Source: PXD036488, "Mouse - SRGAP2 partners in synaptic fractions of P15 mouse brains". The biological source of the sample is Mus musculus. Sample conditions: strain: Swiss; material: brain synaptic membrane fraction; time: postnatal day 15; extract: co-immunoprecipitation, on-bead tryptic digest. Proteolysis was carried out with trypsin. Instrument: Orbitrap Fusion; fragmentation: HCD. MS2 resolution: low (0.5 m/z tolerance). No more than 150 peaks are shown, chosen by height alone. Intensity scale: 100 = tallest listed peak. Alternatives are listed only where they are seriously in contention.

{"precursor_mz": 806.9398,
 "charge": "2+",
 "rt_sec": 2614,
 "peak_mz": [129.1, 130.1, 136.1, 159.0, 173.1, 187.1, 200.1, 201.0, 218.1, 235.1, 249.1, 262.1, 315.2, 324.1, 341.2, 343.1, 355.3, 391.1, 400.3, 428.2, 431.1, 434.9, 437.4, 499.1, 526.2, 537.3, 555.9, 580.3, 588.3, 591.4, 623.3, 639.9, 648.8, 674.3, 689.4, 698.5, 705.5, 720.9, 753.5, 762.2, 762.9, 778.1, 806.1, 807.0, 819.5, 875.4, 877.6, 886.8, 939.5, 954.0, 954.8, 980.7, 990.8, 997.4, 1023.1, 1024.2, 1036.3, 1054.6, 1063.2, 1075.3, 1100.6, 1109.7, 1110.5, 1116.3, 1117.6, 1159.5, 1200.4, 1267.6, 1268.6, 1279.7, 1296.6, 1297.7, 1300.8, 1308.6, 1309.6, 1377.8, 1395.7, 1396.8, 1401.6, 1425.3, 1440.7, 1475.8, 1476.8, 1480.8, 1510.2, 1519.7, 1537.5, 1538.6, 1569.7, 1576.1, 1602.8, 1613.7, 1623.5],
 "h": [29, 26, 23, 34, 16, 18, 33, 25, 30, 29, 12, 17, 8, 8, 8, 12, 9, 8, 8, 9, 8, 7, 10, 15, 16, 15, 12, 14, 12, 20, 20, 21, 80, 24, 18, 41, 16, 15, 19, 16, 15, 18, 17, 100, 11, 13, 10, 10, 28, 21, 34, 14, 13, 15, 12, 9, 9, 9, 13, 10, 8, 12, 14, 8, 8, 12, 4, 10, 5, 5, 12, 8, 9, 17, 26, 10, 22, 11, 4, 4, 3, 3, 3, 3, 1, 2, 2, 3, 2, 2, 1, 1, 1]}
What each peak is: 218.1 y2 +QA | 939.5 y9 | 1475.8 y14 | 235.1 b2 +HP | 674.3 b6 | 434.9 b8++ +PP | 997.4 b9 +E | 1110.5 b10 +L | 555.9 b10++ | 591.4 b11++ +A | 1296.6 b12 +D | 648.8 b12++ | 1395.7 b13 +V | 698.5 b13++ | 200.1 y2-H2O | 1279.7 b12-NH3 | 1377.8 b13-H2O | 753.5 b7-H2O or b14-H2O++ | 1297.7 b12 iso1 | 1396.8 b13 iso1 | 1476.8 y14 iso1
Call: HPKTPLPPELADVQA
Estimated confidence: 99%
Modified residues: none
Explained intensity: 31%
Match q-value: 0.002
Source protein: Zinc finger protein 706 (Znf706, Q9D115)
Organism: Mus musculus
Neutral mass: 1611.865 Da
Residues the ladder does not order: K3-L6, Q14-A15